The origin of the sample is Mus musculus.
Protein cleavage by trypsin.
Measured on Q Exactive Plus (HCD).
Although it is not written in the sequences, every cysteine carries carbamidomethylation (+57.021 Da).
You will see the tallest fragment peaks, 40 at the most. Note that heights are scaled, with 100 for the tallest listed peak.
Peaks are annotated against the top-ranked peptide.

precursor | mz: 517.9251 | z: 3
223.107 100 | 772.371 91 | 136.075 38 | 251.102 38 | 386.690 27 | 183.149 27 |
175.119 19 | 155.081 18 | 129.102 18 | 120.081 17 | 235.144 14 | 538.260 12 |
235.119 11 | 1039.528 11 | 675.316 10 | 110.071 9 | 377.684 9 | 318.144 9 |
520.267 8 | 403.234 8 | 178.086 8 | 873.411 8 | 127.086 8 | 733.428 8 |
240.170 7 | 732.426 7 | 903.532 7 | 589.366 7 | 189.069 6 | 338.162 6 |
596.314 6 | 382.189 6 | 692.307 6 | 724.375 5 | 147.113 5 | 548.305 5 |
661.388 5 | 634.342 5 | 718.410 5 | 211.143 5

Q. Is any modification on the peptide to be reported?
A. No.

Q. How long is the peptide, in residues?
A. The peptide is 13 residues long.

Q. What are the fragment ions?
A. a2 (223.107); y6 (772.371); imm(Y) (136.075); b2 (251.102); y6 2+ (386.690); internal PI-CO (183.149); y1 (175.119); internal GP (155.081); imm(F) (120.081); y4 (538.260); internal PH (235.119); y9 (1039.528); y5 (675.316); imm(H) (110.071); y6-H2O 2+ (377.684); internal YGP (318.144); y9 2+ (520.267); internal GP-CO (127.086); y5 2+ (338.162); internal PI (211.143)

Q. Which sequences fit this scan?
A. SYVYGPIPHTFDR
Assignment confidence: 0.99

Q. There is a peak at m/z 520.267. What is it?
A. That's y9 2+ at m/z 520.267, in other words the last 9 residues (GPIPHTFDR), charge 2+.